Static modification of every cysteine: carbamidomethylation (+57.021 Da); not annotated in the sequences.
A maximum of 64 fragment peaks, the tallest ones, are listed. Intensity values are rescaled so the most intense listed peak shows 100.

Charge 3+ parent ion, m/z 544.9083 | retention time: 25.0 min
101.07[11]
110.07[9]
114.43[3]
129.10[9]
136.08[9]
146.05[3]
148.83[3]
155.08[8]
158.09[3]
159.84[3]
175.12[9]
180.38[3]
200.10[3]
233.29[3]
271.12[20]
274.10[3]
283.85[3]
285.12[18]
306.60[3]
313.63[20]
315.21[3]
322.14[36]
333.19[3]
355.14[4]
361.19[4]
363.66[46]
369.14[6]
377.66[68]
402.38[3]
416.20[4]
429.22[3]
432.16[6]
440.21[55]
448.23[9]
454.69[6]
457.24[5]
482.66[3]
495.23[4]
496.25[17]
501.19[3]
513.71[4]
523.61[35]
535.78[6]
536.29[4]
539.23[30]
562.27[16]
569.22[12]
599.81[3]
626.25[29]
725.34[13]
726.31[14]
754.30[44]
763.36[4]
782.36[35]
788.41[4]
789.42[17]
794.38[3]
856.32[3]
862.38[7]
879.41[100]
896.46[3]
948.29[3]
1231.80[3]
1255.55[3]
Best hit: CRDHGQPGYNSWR
Estimated confidence: confident, 99%
PTMs: only the fixed ones
Molecular formula: C68H97N25O21S
Bonds covered: 10 of 12
Protein: Lactoperoxidase (LPO, P22079)
Peak annotations: y7 879.41; b6++ 377.66; y7++ 440.21; b6 754.30; y6 782.36; p-NH3+++ 539.23; b5 626.25; b5++ 313.63; b4++ 285.12; y4 562.27; a6 726.31; y5 725.34; b4 569.22; imm(Q) 101.07; y1 175.12; imm(H) 110.07; y3 448.23; imm(Y) 136.08; int. PG 155.08; y7-NH3 862.38; b3 432.16; b6-NH3++ 369.14; b8++ 454.69; y8-H2O++ 495.23; y2 361.19; y1-NH3 158.09

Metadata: The sample comes from Homo sapiens. Proteolysis was carried out with trypsin. Precursors were fragmented using HCD.